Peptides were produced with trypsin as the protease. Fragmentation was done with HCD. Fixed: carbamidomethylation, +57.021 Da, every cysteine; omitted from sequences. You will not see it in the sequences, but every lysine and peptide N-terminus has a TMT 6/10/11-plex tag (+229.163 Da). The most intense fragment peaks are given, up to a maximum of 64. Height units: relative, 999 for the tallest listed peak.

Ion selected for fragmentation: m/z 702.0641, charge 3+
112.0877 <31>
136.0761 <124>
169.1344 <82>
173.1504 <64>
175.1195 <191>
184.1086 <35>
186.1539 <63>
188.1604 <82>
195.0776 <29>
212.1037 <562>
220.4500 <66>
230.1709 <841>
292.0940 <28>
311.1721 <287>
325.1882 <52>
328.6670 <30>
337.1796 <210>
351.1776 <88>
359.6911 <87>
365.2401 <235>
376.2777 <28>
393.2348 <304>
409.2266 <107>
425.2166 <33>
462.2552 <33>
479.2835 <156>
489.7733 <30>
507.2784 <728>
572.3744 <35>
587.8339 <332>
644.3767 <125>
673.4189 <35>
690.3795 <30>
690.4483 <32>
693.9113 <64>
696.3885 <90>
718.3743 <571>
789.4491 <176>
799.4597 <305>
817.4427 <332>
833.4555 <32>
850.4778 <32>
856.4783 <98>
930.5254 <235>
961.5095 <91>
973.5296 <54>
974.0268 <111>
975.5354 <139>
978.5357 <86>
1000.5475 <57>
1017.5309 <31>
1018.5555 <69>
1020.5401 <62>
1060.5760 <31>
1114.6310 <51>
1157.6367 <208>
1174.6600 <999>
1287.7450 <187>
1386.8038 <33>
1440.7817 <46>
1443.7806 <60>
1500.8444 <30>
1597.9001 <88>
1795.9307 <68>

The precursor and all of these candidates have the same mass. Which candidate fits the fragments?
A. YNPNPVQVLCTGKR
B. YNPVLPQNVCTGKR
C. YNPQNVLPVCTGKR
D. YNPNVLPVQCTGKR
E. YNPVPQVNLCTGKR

D

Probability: 99%
Explained peaks: {"175.12": "y(1)+ +R", "690.45": "y(4)+ +TGK", "850.48": "y(5)+ +C", "978.54": "y(6)+ +Q", "489.77": "y(6)++", "1174.66": "y(8)+ +PV", "587.83": "y(8)++", "1287.75": "y(9)+ +L", "644.38": "y(9)++", "1386.80": "y(10)+ +V", "693.91": "y(10)++", "1500.84": "y(11)+ +N", "1597.90": "y(12)+ +P", "799.46": "y(12)++", "856.48": "y(13)++ +N", "393.23": "b(1)+ +Y", "507.28": "b(2)+ +N", "718.37": "b(4)+ +PN", "817.44": "b(5)+ +V", "930.53": "b(6)+ +L", "572.37": "y(3)-NH3+", "673.42": "y(4)-NH3+", "833.46": "y(5)-NH3+", "961.51": "y(6)-NH3+", "1060.58": "y(7)-NH3+", "1157.64": "y(8)-NH3+", "365.24": "a(1)+", "479.28": "a(2)+", "690.38": "a(4)+", "789.45": "a(5)+", "696.39": "p-NH3+++", "184.11": "internal NP-CO", "212.10": "internal NP", "311.17": "internal PNV", "325.19": "internal PVQ", "425.22": "internal NPNV", "112.09": "Imm-R-NH3", "136.08": "Imm-Y", "230.17": "tag ion"}